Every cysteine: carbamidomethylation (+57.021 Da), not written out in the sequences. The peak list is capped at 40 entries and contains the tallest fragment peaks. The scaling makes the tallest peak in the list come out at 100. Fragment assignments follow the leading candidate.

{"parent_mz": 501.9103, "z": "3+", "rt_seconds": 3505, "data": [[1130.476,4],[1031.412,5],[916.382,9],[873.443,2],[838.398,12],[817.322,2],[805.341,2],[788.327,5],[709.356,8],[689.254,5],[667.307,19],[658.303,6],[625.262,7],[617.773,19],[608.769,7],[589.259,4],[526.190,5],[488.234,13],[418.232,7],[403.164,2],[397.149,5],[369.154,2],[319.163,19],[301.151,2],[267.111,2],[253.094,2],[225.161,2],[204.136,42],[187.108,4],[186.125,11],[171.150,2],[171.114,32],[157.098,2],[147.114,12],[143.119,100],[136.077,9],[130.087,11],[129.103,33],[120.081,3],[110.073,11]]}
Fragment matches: Imm-H at 110.073 | y1-H2O at 129.103 | y1-NH3 at 130.087 | Imm-Y at 136.077 | a2 at 143.119 | y1 at 147.114 | internal-VG at 157.098 | b2 at 171.114 | y2-H2O at 186.125 | y2-NH3 at 187.108 | y2 at 204.136 | internal-DH at 253.094 | internal-HE at 267.111 | y3-H2O at 301.151 | y3 at 319.163 | internal-GSDH at 397.149 | y4 at 418.232 | y8(2+) at 488.234 | y10(2+) at 589.259 | y11-H2O(2+) at 608.769 | y11(2+) at 617.773 | y12-H2O(2+) at 658.303 | y12(2+) at 667.307 | y6 at 709.356 | y7 at 838.398
Candidate: AVVGSDHEYQVN[Deamidated]GK
How sure: 0.99
Other candidates: none in contention
Molecular formula: C64H98N18O24
Monoisotopic mass: 1502.7001 Da
Precursor error: +5.9 ppm
Intensity explained: 87%
Backbone bonds with an ion: 10 of 13
Order not shown by the fragments: A1-V2, S5-D6, Y9-Q10

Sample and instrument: The sample was sourced from Homo sapiens. Conditions of this sample: material: cell line. The data were collected using HCD fragmentation.